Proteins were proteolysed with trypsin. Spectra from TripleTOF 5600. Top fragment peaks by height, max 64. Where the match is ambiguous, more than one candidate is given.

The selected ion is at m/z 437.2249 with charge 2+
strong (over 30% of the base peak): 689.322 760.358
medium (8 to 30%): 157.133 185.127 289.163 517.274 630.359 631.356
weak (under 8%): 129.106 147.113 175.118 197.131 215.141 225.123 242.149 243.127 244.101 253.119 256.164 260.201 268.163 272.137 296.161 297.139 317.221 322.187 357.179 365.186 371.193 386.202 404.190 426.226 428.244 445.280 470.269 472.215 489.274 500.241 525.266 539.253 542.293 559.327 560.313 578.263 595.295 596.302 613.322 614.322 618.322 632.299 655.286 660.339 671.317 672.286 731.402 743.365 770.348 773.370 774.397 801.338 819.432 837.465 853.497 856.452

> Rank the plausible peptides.
1) LAGDLDNR (99%)

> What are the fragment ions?
689.32 (y6); 760.36 (y7); 289.16 (y2); 517.27 (y4); 157.13 (a2); 185.13 (b2); 404.19 (y3); 357.18 (b4); 632.30 (y5); 272.14 (y2-NH3); 672.29 (y6-NH3); 242.15 (b3); 175.12 (y1); 470.27 (b5); 500.24 (y4-NH3); 671.32 (y6-H2O)

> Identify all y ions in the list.
y1, y2, y3, y4, y5, y6 and y7.

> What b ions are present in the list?
b2, b3, b4 and b5.

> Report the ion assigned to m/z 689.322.
The ion y6 gives the peak at m/z 689.322; it corresponds to the last 6 residues (GDLDNR), charge 1+.